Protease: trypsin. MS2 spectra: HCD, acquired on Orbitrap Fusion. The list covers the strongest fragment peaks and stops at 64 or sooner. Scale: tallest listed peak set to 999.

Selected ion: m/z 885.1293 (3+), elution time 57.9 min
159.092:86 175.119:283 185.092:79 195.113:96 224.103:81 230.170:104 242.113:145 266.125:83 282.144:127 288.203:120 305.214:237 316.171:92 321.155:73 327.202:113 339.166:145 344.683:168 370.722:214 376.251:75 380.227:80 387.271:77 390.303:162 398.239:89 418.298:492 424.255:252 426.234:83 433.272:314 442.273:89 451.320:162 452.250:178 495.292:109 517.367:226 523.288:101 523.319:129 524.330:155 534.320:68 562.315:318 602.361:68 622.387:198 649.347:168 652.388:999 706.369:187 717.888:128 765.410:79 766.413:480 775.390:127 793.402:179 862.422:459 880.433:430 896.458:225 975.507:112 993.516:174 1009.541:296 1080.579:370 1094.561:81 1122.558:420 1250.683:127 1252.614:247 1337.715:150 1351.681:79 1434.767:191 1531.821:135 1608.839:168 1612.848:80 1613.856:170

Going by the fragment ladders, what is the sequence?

A neutral mass of 2652.366 Da follows from the precursor at m/z 885.1293 with charge 3+.

y series, C-terminal end first, starting from the mass of water plus a proton (19.018):
y1 175.119: +156.101 = R
y2 288.203: +113.084 = L/I
y3 387.271: +99.068 = V
y4 524.330: +137.059 = H
y 652.388: +128.058 = possibly Q, or A + G
y 896.458: +244.070 = possibly D + E, or M(+15.99) + P
y 1009.541: +113.083 = L/I
y 1080.579: +71.038 = A
y 1250.683: +170.104 = possibly A + V, or G + L/I
y 1337.715: +87.032 = S
y 1434.767: +97.052 = P
y 1531.821: +97.054 = P
Between the last y ion and the whole peptide (MH+): 1121.55 = a gap (residues unknown)

From a start of one proton (1.007), the b ions read from the N-terminal end:
b1 433.272: +432.265 = Q with the terminal +304.21
b2 562.315: +129.043 = E
b3 649.347: +87.032 = S
b4 706.369: +57.022 = G
b5 793.402: +87.033 = S
b6 880.433: +87.031 = S
b7 993.516: +113.083 = L/I
b8 1122.558: +129.042 = E

These steps get as far as [TMTpro]-QESGSSLEPPS(170.104 Da)AL(244.070 Da)(128.058 Da)HVLR, leaving the gaps open. L stands for leucine or isoleucine, which have the same mass.

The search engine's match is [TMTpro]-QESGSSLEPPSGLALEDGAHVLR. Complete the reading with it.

- GL: calculated 170.106, observed 170.104
- ED: calculated 244.070, observed 244.070
- GA: calculated 128.059, observed 128.058
Peptide mass: 2652.368 Da (calculated).

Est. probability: 99%
Annotated peaks: 652.39 = y(6), 766.41 = y(15)^2+, 862.42 = b(6)-18, 880.43 = b(6), 1122.56 = b(8), 1080.58 = y(10), 562.32 = b(2), 433.27 = b(1), 1009.54 = y(9), 175.12 = y(1), 305.21 = whole tag, 896.46 = y(8), 1434.77 = y(14), 706.37 = b(4), 793.40 = b(5), 452.25 = int(PPSGL), 993.52 = b(7), 649.35 = b(3), 524.33 = y(4), 1337.72 = y(13), 242.11 = int(PSG), 339.17 = int(PPSG), 1531.82 = y(15), 717.89 = y(14)^2+, 775.39 = b(5)-18, 282.14 = int(PPS), 1250.68 = y(12), 288.20 = y(2), 975.51 = b(7)-18, 523.29 = int(PPSGLA), 195.11 = int(PP), 426.23 = int(PSGLA), 266.13 = int(GAH), 1094.56 = a(8), 224.10 = int(PSG-18), 185.09 = int(PS), 765.41 = a(5), 387.27 = y(3), 534.32 = a(2)